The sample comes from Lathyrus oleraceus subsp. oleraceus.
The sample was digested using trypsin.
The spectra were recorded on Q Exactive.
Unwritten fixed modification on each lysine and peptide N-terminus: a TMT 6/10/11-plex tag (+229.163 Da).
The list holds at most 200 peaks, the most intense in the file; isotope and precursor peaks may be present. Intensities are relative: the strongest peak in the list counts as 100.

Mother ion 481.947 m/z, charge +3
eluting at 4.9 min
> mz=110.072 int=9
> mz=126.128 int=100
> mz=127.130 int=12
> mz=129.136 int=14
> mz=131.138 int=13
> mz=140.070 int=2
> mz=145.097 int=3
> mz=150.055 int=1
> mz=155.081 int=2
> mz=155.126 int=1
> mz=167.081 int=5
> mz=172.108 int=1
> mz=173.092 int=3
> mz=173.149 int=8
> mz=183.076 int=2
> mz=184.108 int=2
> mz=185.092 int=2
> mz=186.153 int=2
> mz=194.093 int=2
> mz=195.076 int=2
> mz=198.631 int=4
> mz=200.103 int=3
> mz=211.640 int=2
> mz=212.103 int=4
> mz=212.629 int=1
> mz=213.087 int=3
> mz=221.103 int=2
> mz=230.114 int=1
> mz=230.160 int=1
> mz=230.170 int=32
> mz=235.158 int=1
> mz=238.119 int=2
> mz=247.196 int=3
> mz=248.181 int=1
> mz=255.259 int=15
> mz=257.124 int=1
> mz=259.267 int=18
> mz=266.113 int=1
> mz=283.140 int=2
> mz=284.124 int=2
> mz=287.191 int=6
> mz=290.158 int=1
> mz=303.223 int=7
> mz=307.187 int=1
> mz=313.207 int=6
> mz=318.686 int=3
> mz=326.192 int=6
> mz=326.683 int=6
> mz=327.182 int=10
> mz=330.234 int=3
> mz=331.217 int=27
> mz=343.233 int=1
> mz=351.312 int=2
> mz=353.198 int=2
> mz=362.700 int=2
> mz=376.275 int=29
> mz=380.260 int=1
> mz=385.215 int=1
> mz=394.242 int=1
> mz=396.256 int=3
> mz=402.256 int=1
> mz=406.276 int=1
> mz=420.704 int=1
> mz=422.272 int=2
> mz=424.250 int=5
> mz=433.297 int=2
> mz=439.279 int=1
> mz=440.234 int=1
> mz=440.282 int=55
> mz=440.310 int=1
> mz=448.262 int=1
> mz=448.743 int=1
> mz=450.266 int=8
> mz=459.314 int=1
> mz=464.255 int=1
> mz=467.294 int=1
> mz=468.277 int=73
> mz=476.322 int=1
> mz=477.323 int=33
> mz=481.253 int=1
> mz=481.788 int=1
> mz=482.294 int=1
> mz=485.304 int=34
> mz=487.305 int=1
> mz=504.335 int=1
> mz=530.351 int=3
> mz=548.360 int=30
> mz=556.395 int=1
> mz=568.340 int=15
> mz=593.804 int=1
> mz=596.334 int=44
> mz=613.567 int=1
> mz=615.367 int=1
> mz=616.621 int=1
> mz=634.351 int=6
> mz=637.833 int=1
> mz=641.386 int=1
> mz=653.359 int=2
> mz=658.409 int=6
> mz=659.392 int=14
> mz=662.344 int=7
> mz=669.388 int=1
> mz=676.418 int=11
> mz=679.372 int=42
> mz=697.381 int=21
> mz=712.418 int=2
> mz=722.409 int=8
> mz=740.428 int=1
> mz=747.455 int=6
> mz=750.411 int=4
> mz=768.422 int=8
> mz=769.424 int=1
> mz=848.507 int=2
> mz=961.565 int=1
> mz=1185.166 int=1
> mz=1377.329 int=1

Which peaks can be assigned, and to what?
110.072: Imm-H
126.128: reporter
127.130: reporter
129.136: reporter
131.138: reporter
145.097: internal TA-CO
155.081: internal TA-H2O
172.108: internal AQ-CO
173.092: internal TA
200.103: internal AQ
212.103: internal QT-H2O
230.114: internal QT
230.160: y2-H2O++
230.170: whole tag
290.158: b3-NH3++
303.223: a1
326.192: y7+++
331.217: b1
376.275: y1
440.234: b6-NH3++
440.282: a2
448.743: b6++
450.266: b2-H2O
459.314: y2-H2O
468.277: b2
477.323: y2
530.351: y3-H2O
548.360: y3
568.340: a3
596.334: b3
658.409: y4-H2O
659.392: y4-NH3
669.388: a4
676.418: y4
679.372: b4-H2O
697.381: b4
740.428: a5
747.455: y5
750.411: b5-H2O
768.422: b5
769.424: b5 isotope
848.507: y6

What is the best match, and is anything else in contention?
THQTAQATK
Conf.: confident, 99%
Alternative assignments: none close